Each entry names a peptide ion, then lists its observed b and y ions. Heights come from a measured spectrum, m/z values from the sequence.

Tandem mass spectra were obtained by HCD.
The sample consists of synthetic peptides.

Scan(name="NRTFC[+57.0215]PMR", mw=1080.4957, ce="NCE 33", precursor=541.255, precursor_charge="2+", mzs=np.array([175.119,811.359,679.298,710.311,907.391,403.212,484.234,271.151,340.153,563.243,372.199]), intensities=np.array([100,38,30,23,22,14,11,10,7,6,5]), ann=["y1","y6","b5","y5","b7","y3","y7^2+","b2","b5^2+","y4","b3"])

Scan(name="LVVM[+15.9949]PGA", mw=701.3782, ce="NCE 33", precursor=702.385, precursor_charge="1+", mzs=np.array([244.129,312.228,213.160,459.264,391.165,490.233,556.316,589.301]), intensities=np.array([100,86,54,38,25,2,2,2]), ann=["y3","b3","b2","b4","y4","y5","b5","y6"])

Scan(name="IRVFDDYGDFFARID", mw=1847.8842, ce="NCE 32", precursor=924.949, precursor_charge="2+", mzs=np.array([746.383,1081.495,631.356,801.889,1103.516,768.404,1218.543,858.431,1333.570,1228.563,1480.638,270.192,1579.706,940.452,474.267,621.336,1446.669,247.129,369.261]), intensities=np.array([100,94,89,89,87,81,60,25,21,18,18,15,13,11,9,9,9,8,7]), ann=["b6","b9","b5","b13^2+","y9","y6","y10","b14^2+","y11","b10","y12","b2","y13","y8","y4","y5","b12","y2","b3"])